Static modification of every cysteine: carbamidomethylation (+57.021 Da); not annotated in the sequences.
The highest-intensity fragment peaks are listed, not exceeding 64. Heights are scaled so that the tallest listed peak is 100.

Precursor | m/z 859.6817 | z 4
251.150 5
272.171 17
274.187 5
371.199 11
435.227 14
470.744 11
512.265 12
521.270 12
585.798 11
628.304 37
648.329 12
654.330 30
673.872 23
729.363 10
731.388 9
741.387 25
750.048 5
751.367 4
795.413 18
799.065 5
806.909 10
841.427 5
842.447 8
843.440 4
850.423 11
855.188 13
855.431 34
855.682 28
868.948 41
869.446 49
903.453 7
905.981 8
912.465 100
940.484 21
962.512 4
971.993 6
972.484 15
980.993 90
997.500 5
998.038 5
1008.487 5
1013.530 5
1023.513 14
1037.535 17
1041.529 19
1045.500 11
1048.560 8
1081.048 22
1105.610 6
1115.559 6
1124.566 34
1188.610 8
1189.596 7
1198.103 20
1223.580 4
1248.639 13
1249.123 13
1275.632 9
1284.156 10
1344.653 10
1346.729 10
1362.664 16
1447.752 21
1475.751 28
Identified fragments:
1346.729: y12
673.872: y12²⁺
731.388: y13²⁺
795.413: y14²⁺
868.948: y15²⁺
912.465: y16²⁺
980.993: y17²⁺
654.330: y17³⁺
1037.535: y18²⁺
1081.048: y19²⁺
1124.566: y20²⁺
750.048: y20³⁺
1198.103: y21²⁺
799.065: y21³⁺
1248.639: y22²⁺
1284.156: y23²⁺
628.304: b5
741.387: b6
371.199: b6²⁺
869.446: b7
435.227: b7²⁺
940.484: b8
470.744: b8²⁺
1041.529: b9
521.270: b9²⁺
1188.610: b10
1275.632: b11
1362.664: b12
1475.751: b13
806.909: b14²⁺
850.423: b15²⁺
1045.500: b18²⁺
729.363: y6-NH3
842.447: y7-NH3
903.453: y16-H2O²⁺
971.993: y17-H2O²⁺
972.484: y17-NH3²⁺
1115.559: y20-H2O²⁺
1189.596: y21-NH3²⁺
1023.513: b9-H2O
512.265: b9-H2O²⁺
585.798: b10-H2O²⁺
1344.653: b12-H2O
841.427: b15-H2O²⁺
1223.580: b22-H2O²⁺
1013.530: a9
1447.752: a13
855.188: parent-H2O⁴⁺
855.431: parent-NH3⁴⁺
251.150: IH internal
855.682: parent-NH3⁴⁺ 13C
Peptide call: RQVEDLQATFSSIHSFQDLSSSILAQSRER
Assignment confidence: fairly confident, 90%
Lower-ranked matches: -
Chemical formula: C146H235N45O51
Precursor mass error: -5.9 ppm
Matched intensity: 91%
Bond coverage: 14 of 29
Protein: Perilipin-3 (PLIN3, O60664)
Residues: 364-393
Neutral mass: 3434.698 Da

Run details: Species: Homo sapiens. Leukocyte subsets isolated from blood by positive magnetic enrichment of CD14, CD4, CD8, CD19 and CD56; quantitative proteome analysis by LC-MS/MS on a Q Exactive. Sample conditions: clinical group: rheumatoid arthritis; material: CD14+ monocytes; method: LC-MS/MS Q Exactive. Digested with trypsin. Fragment ions were generated by HCD.